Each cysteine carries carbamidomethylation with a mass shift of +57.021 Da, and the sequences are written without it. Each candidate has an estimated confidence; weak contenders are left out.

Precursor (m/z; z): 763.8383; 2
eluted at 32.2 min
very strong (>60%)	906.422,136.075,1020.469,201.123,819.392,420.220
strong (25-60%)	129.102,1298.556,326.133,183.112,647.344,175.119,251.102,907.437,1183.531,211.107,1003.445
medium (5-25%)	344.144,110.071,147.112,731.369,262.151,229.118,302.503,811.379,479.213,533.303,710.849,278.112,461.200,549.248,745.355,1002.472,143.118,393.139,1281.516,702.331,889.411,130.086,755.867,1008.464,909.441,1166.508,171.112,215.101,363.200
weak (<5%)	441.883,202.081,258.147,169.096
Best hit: EVDYNSGDNLGTSR (prob. 0.99)
Modifications: none; Monoisotopic mass: 1525.6645 Da; Explained intensity: 70%; Bond coverage: 11 of 13; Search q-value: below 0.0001; From protein: Glucose-methanol-choline oxidoreductase N-terminal domain-containing protein (A0A7M7QMT9); Protein positions: 224-237; Taxon: Nasonia vitripennis; Order taken from the database: E1-V2, G7-D8
Assigned peaks: 136.075 is imm(Y), 143.118 is internal LG-CO, 171.112 is internal LG, 175.119 is y1, 201.123 is a2, 202.081 is internal NS, 211.107 is b2-H2O, 215.101 is internal VD, 229.118 is b2, 262.151 is y2, 278.112 is internal YN, 326.133 is b3-H2O, 344.144 is b3, 363.200 is y3, 393.139 is internal DYN, 420.220 is y4, 533.303 is y5, 647.344 is y6, 819.392 is y8, 906.422 is y9, 1003.445 is y10-NH3, 1020.469 is y10, 1166.508 is y11-NH3, 1183.531 is y11, 1298.556 is y12

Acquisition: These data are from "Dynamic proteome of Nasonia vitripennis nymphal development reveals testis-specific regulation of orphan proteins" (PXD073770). The biological material was derived from Nasonia vitripennis. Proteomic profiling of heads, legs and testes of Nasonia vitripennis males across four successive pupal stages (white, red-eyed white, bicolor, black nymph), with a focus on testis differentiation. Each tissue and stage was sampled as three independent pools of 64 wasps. Protease: trypsin. These spectra were measured on Q Exactive HF.